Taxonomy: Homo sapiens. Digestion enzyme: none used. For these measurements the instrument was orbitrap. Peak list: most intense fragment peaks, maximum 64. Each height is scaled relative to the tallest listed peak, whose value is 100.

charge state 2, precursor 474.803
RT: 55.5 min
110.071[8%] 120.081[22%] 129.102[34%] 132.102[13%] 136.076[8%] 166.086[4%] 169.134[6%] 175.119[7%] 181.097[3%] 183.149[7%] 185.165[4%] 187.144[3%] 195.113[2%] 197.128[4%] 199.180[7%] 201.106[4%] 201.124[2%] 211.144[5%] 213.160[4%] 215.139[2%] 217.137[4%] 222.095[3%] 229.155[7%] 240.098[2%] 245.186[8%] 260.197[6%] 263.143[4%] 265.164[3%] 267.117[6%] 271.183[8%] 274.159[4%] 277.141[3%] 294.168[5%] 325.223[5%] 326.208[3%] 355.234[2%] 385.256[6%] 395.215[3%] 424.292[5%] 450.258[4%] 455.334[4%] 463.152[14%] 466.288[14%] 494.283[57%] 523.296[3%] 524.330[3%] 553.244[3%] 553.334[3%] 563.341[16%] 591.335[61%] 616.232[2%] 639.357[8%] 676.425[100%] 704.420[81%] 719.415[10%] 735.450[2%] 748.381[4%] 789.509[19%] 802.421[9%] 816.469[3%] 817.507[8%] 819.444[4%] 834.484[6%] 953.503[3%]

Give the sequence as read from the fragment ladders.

For the precursor at m/z 474.803 in charge state 2+, the neutral mass is 947.591 Da.

The b-ion series, read from the N-terminus, with a start of 1.007 (one proton):
b2 294.168: +293.161 = maybe H + R; order not shown
b3 395.215: +101.047 = T
b4 494.283: +99.068 = V
b5 591.335: +97.052 = P
b6 704.420: +113.085 = L/I
b7 817.507: +113.087 = L/I
Step from the last b ion to MH+ less water: 113.08 = L/I

These steps get as far as {293.161}TVPLLL, leaving the gaps open. L stands for leucine or isoleucine, which have the same mass.

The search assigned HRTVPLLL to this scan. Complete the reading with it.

HR weighs 293.160, for the gap of 293.161.
Peptide mass: 947.592 Da (calculated).

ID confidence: confident, 99%
Peak identities:
- 110.071: imm(H)
- 132.102: y1
- 245.186: y2
- 277.141: b2-NH3
- 294.168: b2
- 395.215: b3
- 466.288: precursor-NH3 2+
- 494.283: b4
- 563.341: a5
- 591.335: b5
- 676.425: a6
- 704.420: b6
- 789.509: a7
- 817.507: b7